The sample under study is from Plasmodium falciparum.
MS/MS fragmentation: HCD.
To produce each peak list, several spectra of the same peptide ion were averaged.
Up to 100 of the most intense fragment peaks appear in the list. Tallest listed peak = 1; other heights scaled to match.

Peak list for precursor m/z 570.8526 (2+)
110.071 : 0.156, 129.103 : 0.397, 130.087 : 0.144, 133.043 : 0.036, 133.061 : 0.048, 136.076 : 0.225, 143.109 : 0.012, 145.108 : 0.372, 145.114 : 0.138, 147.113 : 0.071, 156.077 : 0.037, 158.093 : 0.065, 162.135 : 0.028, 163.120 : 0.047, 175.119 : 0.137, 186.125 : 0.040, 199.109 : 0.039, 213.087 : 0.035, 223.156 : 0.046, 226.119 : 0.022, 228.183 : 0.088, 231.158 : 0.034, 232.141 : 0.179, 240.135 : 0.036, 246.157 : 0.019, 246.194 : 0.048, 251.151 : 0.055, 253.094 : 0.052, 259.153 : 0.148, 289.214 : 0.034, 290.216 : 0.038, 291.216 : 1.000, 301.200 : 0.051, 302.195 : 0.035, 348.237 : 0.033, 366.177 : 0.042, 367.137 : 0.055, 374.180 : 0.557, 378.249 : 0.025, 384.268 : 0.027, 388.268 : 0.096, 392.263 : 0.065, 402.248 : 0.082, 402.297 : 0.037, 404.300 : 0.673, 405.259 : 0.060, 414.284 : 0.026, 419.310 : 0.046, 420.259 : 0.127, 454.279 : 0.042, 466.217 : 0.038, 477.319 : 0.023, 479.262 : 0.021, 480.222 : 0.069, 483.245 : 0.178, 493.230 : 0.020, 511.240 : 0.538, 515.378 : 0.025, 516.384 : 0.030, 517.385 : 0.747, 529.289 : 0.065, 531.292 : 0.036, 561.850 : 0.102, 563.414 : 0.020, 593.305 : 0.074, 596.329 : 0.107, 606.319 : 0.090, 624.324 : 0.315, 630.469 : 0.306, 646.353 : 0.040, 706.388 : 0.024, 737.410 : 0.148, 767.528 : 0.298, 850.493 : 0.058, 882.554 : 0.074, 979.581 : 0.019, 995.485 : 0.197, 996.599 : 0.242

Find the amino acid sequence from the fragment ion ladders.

Given a precursor m/z of 570.8526 and a charge of 2+, the neutral mass equals 1139.691 Da.

Reading the y ions from the C-terminus, with water plus a proton (19.018) as the start:
y1 291.216: +272.198 = K(+144.10)
y2 404.300: +113.084 = L/I
y3 517.385: +113.085 = L/I
y4 630.469: +113.084 = L/I
y5 767.528: +137.059 = H
y6 882.554: +115.026 = D
Delta (MH+ - last y): 258.14 = N with the terminal +144.10

For the b series, read from the N-terminus and start from a proton (1.007):
b1 259.153: +258.146 = N with the terminal +144.10
b2 374.180: +115.027 = D
b3 511.240: +137.060 = H
b4 624.324: +113.084 = L/I
b5 737.410: +113.086 = L/I
b6 850.493: +113.083 = L/I
What is left from the last b ion to MH+ less water: 272.19 = K(+144.10)

The peptide (itraq4)-NDHIILK(itraq4) is the match, with a theoretical mass of 1139.691 Da. The ladders do not distinguish L from I.

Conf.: very strong
Identified fragments: Imm-H 110.071, whole tag 145.108, int HI-CO 223.156, a1 231.158, int HI 251.151, int DH 253.094, b1 259.153, y1 291.216, int DHI 366.177, b2 374.180, y5²⁺ 384.268, y2 404.300, int HIIL 477.319, int DHII 479.262, a3 483.245, b3-H2O 493.230, b3 511.240, y3 517.385, p-H2O²⁺ 561.850, a4 596.329, b4-H2O 606.319, b4 624.324, y4 630.469, b5 737.410, y5 767.528, b6 850.493, y6 882.554